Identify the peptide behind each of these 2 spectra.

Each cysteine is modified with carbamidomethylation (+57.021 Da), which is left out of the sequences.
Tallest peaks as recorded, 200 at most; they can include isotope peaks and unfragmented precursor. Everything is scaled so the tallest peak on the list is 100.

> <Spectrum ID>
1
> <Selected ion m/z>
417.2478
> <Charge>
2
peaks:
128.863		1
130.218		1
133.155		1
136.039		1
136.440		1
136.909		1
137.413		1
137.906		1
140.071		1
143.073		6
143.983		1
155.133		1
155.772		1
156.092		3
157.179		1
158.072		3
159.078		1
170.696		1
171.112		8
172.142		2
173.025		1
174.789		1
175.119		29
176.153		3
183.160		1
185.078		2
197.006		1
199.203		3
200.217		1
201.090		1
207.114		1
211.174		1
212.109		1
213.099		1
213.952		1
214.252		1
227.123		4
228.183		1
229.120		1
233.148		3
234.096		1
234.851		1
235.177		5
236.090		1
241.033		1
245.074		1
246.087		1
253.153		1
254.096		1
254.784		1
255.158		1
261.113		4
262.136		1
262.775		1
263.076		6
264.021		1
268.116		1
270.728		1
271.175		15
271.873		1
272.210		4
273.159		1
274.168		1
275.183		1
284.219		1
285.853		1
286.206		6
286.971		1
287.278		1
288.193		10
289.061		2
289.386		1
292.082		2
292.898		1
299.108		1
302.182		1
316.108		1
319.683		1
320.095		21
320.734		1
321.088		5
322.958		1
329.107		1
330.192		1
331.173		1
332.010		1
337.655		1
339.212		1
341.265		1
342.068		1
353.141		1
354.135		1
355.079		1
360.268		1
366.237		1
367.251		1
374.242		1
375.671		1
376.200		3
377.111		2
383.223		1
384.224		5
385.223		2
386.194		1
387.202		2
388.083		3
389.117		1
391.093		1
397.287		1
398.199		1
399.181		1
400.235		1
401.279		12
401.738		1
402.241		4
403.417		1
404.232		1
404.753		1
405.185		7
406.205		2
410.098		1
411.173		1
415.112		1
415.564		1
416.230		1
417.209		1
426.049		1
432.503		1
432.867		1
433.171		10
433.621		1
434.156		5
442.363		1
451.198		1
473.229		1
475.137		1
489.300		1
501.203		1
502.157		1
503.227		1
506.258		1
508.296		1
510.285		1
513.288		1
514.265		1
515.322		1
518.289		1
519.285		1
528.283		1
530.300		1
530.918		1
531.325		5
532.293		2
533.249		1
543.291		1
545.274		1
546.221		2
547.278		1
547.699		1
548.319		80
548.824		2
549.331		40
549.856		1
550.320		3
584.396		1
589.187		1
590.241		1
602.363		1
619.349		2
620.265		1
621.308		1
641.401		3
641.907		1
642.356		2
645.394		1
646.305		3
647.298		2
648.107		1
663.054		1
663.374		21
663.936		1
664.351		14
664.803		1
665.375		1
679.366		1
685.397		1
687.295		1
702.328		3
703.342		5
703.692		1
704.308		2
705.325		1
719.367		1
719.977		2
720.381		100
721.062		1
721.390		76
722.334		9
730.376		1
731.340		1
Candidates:
1. IGDFLIR: 0.99
Formula: C39H64N10O10
Mass error: +0.4 ppm
Share of listed intensity explained: 42%
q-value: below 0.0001
Precursor neutral mass: 832.481 Da
Peak assignments: 175.119 = y1, 288.193 = y2, 401.279 = y3, 663.374 = y5, 720.381 = y6, 171.112 = b2, 271.175 = y2-NH3, 531.325 = y4-NH3, 703.342 = y6-NH3, 268.116 = b3-H2O, 528.283 = b5-H2O, 374.242 = internal FLI, 721.390 = y6+i

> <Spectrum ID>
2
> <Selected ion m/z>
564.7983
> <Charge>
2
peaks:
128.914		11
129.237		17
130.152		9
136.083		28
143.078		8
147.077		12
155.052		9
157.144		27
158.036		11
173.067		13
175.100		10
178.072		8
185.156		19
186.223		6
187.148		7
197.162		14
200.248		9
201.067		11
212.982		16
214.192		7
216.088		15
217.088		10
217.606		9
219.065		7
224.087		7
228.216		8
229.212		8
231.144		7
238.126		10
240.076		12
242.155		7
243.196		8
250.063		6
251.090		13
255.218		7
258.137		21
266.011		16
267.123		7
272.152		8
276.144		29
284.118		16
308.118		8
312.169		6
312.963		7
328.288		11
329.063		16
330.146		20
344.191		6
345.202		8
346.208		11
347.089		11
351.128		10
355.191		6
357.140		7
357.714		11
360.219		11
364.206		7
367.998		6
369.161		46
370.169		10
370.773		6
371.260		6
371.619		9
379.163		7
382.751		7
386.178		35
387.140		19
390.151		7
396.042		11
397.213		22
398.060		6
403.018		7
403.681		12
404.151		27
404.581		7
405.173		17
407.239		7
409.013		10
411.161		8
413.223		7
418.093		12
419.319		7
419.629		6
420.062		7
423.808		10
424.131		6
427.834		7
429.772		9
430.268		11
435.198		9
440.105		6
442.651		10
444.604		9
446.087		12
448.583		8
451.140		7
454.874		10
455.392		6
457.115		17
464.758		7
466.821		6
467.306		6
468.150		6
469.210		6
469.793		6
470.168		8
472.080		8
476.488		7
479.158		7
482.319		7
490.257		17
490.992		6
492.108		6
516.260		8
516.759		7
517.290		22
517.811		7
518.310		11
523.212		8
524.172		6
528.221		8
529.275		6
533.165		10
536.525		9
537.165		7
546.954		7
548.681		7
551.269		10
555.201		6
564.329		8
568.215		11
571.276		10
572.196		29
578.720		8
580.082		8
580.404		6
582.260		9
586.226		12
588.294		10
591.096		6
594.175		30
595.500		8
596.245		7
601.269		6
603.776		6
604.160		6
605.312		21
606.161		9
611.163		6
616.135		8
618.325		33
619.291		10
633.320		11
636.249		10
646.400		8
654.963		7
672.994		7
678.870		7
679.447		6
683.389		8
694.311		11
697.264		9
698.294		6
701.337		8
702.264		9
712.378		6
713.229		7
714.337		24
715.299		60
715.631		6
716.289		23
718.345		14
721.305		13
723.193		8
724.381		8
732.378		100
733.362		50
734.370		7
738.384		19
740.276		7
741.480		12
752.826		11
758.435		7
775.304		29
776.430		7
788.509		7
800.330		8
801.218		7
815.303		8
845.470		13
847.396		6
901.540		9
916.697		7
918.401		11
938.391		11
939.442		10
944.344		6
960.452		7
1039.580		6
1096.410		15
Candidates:
1. [Gln->pyro-Glu]-QTAINTIQEK: 0.90
Formula: C48H81N13O18
Mass error: -0.2 ppm
Share of listed intensity explained: 11%
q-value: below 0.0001
Precursor neutral mass: 1127.582 Da
Peak assignments: 276.144 = y2, 517.290 = y4, 618.325 = y5, 732.378 = y6, 845.470 = y7, 284.118 = b3, 397.213 = b4, 258.137 = y2-H2O

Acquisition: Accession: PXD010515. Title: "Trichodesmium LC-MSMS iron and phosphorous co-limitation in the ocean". The material is from Trichodesmium erythraeum IMS101. Sample conditions: strain: IMS101. For digestion, trypsin was used. The mass spectrometer used for acquisition was Orbitrap Fusion.